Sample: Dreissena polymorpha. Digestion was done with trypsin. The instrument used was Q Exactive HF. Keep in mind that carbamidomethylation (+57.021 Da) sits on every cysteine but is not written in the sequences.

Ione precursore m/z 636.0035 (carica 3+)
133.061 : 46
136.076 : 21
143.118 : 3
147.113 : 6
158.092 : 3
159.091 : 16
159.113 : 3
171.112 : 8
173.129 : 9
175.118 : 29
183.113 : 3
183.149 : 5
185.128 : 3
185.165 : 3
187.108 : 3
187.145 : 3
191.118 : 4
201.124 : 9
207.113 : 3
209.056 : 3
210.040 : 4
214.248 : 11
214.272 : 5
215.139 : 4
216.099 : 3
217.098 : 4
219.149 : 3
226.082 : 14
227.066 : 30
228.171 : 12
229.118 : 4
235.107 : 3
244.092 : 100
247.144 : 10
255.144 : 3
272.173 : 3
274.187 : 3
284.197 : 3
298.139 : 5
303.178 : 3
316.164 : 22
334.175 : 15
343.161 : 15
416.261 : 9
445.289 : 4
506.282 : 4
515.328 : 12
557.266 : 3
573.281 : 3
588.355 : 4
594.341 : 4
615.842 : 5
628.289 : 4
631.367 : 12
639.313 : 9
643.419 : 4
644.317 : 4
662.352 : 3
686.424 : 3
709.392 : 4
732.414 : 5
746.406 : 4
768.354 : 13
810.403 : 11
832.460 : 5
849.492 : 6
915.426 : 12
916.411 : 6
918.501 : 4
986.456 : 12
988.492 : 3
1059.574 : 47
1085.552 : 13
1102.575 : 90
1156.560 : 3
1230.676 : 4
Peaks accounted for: 175.118 = y(1); 274.187 = y(2); 445.289 = y(3); 631.367 = y(4); 732.414 = y(5); 918.501 = y(6); 1102.575 = y(8); 1230.676 = y(9); 615.842 = y(9)^2+; 244.092 = b(2); 343.161 = b(3); 158.092 = y(1)-NH3; 1085.552 = y(8)-NH3; 226.082 = b(2)-H2O; 227.066 = b(2)-NH3; 216.099 = a(2); 159.113 = internal-SV-CO; 187.108 = internal-SV; 207.113 = internal-FS-CO; 217.098 = internal-FS-H2O; 219.149 = internal-VF-CO; 228.171 = internal-VK; 235.107 = internal-FS; 247.144 = internal-VF; 316.164 = internal-VFS-H2O; 334.175 = internal-VFS; 159.091 = imm(W)
Putative peptide: DQVFSVKPSWTWK[+43.0058]VR
Confidence: probable, 90%
Modifications: carbamylation on K13
Precursor error: -0.5 ppm
Intensity explained: 54%
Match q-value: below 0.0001
Protein: VWFD domain-containing protein (DPMN_105036, A0A9D4H8U5)
Position in protein: 459-473
Protein's organism: Dreissena polymorpha
Measured neutral mass: 1904.989 Da
Residues the ladder does not order: D1-Q2, F4-V6, P8-S9